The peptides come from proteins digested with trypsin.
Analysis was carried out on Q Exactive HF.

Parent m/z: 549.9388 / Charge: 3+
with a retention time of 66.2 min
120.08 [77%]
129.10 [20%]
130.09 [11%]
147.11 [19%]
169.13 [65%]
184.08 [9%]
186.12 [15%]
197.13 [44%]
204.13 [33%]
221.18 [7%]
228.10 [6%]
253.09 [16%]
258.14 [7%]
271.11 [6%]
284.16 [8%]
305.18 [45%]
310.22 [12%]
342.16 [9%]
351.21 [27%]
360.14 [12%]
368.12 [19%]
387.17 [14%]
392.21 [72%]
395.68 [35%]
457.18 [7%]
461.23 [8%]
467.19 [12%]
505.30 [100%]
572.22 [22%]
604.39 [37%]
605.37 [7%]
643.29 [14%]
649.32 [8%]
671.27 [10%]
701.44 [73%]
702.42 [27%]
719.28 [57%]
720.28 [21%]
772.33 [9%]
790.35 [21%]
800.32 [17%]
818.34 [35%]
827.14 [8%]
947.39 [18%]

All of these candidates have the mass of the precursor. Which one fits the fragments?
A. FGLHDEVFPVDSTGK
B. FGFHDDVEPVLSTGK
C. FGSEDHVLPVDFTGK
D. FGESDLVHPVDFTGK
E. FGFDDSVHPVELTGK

B: FGFHDDVEPVLSTGK. Matching b and y ions: 4 for A, 10 for B, 4 for C, 3 for D and 4 for E.

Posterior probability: 99%
Explained peaks: 120.08: immonium F | 129.10: y1-H2O | 130.09: y1-NH3 | 147.11: y1 | 169.13: PV-CO internal | 186.12: y2-H2O | 197.13: PV internal | 204.13: y2 | 253.09: HD internal | 305.18: y3 | 342.16: GFH internal | 351.21: y7²⁺ | 360.14: b6²⁺ | 368.12: HDD internal | 392.21: y4 | 457.18: GFHD internal | 467.19: HDDV internal | 505.30: y5 | 719.28: b6 | 790.35: a7 | 800.32: b7-H2O | 818.34: b7 | 947.39: b8